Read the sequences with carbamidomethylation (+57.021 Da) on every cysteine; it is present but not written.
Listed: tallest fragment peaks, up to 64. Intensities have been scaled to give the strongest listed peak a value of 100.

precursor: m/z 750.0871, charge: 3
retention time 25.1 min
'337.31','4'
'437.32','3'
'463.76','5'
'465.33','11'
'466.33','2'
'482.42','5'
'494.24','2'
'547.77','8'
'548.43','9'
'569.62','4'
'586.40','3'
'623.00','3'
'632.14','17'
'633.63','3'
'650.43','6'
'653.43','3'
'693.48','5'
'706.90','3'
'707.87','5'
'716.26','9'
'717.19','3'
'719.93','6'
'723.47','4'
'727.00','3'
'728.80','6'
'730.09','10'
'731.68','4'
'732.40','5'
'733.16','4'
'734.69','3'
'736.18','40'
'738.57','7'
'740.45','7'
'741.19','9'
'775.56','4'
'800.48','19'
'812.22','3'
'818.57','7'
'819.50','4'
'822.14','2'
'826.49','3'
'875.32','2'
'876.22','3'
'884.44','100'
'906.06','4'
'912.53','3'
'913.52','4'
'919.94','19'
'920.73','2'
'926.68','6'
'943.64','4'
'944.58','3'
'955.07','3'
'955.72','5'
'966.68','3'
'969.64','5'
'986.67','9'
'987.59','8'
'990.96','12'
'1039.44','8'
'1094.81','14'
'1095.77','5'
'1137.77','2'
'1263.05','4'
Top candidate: K[Carbamyl]PAAAPAPAPAPAPAPAKPKEEK
Confidence: 0.35
Next best: [Carbamyl]-KPAAAPAPAPAPAPAPAKPKEEK 0.05
Fragment annotation (top candidate): 465.33 = b(5)-NH3 | 466.33 = b(5)-NH3 isotope | 482.42 = b(5) | 632.14 = y(12) 2+ | 650.43 = b(7) | 716.26 = y(14) 2+ | 818.57 = b(9) | 819.50 = b(9) isotope | 884.44 = y(18) 2+ | 919.94 = y(19) 2+ | 926.68 = y(8) | 969.64 = b(11)-NH3 | 986.67 = b(11) | 990.96 = y(21) 2+ | 1094.81 = y(10) | 1095.77 = y(10) isotope

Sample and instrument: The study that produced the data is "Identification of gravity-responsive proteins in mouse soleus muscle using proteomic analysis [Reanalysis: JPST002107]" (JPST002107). organism=Mus musculus. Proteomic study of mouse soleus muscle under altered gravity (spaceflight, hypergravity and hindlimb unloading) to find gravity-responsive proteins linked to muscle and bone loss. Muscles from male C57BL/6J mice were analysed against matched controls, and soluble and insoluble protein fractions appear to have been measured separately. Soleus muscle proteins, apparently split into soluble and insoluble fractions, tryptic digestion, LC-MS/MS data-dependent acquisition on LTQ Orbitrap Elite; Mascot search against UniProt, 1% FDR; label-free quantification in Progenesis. Proteolytic enzyme: trypsin. Spectra from LTQ Orbitrap Elite. Fragment tolerance: 0.5 m/z.